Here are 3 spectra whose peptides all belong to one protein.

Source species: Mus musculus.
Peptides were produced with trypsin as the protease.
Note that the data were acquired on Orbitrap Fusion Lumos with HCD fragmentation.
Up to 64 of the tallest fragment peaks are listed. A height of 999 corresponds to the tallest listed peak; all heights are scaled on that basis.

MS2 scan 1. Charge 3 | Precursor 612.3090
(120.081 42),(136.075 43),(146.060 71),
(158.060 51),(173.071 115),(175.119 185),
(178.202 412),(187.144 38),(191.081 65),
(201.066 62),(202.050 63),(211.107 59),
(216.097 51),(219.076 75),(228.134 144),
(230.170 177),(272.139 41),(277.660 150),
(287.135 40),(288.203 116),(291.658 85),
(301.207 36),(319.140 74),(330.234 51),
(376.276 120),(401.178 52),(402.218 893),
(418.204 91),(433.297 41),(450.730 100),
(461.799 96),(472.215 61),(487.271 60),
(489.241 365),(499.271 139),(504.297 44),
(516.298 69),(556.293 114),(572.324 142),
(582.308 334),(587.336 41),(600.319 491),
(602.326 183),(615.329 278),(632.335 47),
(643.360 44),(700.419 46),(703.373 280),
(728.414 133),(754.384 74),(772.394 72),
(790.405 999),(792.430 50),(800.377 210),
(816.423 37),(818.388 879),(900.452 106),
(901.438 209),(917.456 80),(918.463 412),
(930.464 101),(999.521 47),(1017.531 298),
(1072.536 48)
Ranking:
1) [TMT6plex]-GDPTW[Dioxidation]VQSTIANER (confidence 90%)
Peak assignments: 175.119 (y1), 216.097 (int. QS), 228.134 (int. VQ), 230.170 (cleaved tag), 287.135 (y2-NH3), 401.178 (y3-NH3), 402.218 (b2), 418.204 (y3), 450.730 (y8-H2O^2), 472.215 (y4-NH3), 489.241 (y4), 499.271 (b3), 572.324 (a4), 582.308 (b4-H2O), 600.319 (b4), 602.326 (y5), 703.373 (y6), 772.394 (y7-H2O), 790.405 (y7), 800.377 (b5-H2O), 818.388 (b5), 900.452 (y8-H2O), 901.438 (y8-NH3), 917.456 (b6), 918.463 (y8), 999.521 (y9-H2O), 1017.531 (y9)

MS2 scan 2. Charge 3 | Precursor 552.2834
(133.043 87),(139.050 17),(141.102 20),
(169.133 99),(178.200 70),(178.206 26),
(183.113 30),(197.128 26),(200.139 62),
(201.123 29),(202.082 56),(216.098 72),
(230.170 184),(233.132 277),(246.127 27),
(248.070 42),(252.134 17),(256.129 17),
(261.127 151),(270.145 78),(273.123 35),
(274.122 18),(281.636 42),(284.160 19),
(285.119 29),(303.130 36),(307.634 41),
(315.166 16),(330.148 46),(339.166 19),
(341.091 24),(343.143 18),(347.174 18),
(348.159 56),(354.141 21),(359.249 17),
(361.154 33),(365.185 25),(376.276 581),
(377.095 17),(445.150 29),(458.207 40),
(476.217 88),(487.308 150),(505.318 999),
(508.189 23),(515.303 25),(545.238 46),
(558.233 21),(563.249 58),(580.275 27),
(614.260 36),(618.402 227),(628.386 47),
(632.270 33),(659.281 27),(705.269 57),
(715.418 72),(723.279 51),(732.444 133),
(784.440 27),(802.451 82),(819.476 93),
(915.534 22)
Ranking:
1) M[Oxidation]ISQSC[Carbamidomethyl]LSNIEK[TMT6plex] (confidence 99%)
Peak assignments: 133.043 (imm C(cam)), 183.113 (int. IS-H2O), 197.128 (b2-CH4SO), 201.123 (int. IS), 202.082 (int. SN), 216.098 (int. SQ), 230.170 (cleaved tag), 233.132 (a2), 246.127 (int. C[Carbamidomethyl]L-CO), 248.070 (int. SC[Carbamidomethyl]), 261.127 (b2), 274.122 (int. C[Carbamidomethyl]L), 284.160 (b3-CH4SO), 285.119 (int. SQS-H2O), 303.130 (int. SQS), 315.166 (int. LSN), 330.148 (b3-H2O), 343.143 (int. SC[Carbamidomethyl]L-H2O), 348.159 (b3), 359.249 (y1-NH3), 361.154 (int. SC[Carbamidomethyl]L), 376.276 (y1), 458.207 (b4-H2O), 476.217 (b4), 487.308 (y2-H2O), 505.318 (y2), 545.238 (b5-H2O), 563.249 (b5), 618.402 (y3), 659.281 (b6-CH4SO), 705.269 (b6-H2O), 715.418 (y4-NH3), 723.279 (b6), 732.444 (y4), 802.451 (y5-NH3), 819.476 (y5), 915.534 (y6-NH3)

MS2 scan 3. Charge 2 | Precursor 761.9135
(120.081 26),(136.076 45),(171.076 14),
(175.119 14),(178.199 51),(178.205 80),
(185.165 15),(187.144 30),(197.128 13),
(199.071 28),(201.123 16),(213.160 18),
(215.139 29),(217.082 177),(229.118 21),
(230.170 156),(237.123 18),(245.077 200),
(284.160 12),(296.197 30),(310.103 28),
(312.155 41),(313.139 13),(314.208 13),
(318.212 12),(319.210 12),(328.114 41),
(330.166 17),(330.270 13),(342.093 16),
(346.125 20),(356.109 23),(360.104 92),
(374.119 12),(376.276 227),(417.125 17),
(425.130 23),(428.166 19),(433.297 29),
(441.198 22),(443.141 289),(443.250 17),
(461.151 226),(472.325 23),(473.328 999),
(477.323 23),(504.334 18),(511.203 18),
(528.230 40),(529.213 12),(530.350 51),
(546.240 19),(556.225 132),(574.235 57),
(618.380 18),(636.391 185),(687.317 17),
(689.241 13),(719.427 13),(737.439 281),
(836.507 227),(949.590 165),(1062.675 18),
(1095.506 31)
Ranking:
1) DEDTIIVTYPK[TMT6plex] (confidence 99%)
Peak assignments: 136.076 (imm Y), 185.165 (int. IV-CO), 187.144 (int. TI-CO), 197.128 (int. TI-H2O), 201.123 (int. VT), 213.160 (int. IV), 215.139 (int. TI), 217.082 (a2), 230.170 (cleaved tag), 245.077 (b2), 296.197 (int. IVT-H2O), 312.155 (int. DTI-H2O), 314.208 (int. IVT), 328.114 (int. EDT-H2O), 330.166 (int. DTI), 342.093 (b3-H2O), 346.125 (int. EDT), 360.104 (b3), 376.276 (y1), 443.141 (b4-H2O), 443.250 (int. DTII), 461.151 (b4), 473.328 (y2), 546.240 (a5), 556.225 (b5-H2O), 574.235 (b5), 618.380 (y3-H2O), 636.391 (y3), 687.317 (b6), 719.427 (y4-H2O), 737.439 (y4), 836.507 (y5), 949.590 (y6), 1062.675 (y7)

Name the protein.
Sulfotransferase 2A8 (Sult2a8, Q8BGL3).

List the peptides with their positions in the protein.
DEDTIIVTYPK (34-44), GDPTWVQSTIANER (61-74), MISQSCLSNIEK (227-238).

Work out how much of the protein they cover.
13% of the protein: 37 of 282 residues.